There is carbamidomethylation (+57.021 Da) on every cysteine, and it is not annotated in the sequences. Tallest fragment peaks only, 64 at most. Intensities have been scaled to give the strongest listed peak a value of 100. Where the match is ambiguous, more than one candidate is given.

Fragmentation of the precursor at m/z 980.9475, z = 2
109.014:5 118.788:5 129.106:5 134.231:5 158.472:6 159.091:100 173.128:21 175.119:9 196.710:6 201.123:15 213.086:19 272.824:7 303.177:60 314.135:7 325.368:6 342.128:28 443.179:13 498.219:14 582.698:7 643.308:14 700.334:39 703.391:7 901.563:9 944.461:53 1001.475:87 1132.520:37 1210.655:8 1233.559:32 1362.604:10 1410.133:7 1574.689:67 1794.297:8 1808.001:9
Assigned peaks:
- 175.119: y1 +R
- 303.177: y2 +Q
- 643.308: y5 +PQD
- 700.334: y6 +G
- 944.461: y8 +PF
- 1001.475: y9 +G
- 1132.520: y10 +M
- 1233.559: y11 +T
- 1362.604: y12 +E
- 1574.689: y14 +PD
- 201.123: b2 +TV
- 173.128: a2
- 213.086: int PD
- 342.128: int PDE
- 443.179: int PDET
- 159.091: W immonium
Putative peptide: TVWPDETMGPFGPQDQR
Conf.: very high, 99%
Modifications: none
Precursor mass error: +1.0 ppm
Explained intensity: 83%
Bond coverage: 11 of 16
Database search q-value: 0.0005
Order taken from the database: T1-V2, P4-D5, P10-F11, P13-D15

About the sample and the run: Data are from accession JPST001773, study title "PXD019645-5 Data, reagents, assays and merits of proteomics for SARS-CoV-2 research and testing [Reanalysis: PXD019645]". Peptides were generated by digestion with trypsin. The instrument used was Orbitrap Fusion Lumos.